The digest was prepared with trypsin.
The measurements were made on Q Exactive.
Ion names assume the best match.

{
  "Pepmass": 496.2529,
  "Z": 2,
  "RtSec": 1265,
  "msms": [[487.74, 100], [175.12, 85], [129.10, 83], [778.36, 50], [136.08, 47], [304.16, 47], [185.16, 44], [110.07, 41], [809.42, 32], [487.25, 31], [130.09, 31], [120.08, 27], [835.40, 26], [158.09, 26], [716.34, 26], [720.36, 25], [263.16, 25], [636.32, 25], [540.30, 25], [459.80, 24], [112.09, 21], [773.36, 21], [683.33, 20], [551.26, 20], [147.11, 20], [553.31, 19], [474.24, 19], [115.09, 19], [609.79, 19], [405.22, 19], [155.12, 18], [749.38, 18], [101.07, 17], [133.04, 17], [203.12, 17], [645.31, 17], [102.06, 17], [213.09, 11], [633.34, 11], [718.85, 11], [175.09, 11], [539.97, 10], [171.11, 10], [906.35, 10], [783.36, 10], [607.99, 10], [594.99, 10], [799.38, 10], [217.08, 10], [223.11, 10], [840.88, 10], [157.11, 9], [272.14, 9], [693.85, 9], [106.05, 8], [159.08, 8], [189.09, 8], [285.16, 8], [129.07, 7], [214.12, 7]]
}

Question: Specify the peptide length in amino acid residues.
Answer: Length: 8 residues.

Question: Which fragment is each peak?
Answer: 175.12 y1, 720.36 y6, 835.40 y7, 272.14 b2, 716.34 b6, 157.11 y1-H2O, 158.09 y1-NH3, 799.38 b7-H2O, 487.25 precursor-H2O 2+, 487.74 precursor-NH3 2+, 102.06 imm E, 112.09 imm R-NH3

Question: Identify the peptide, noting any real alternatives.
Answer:
* RDELMATR	firm, 98%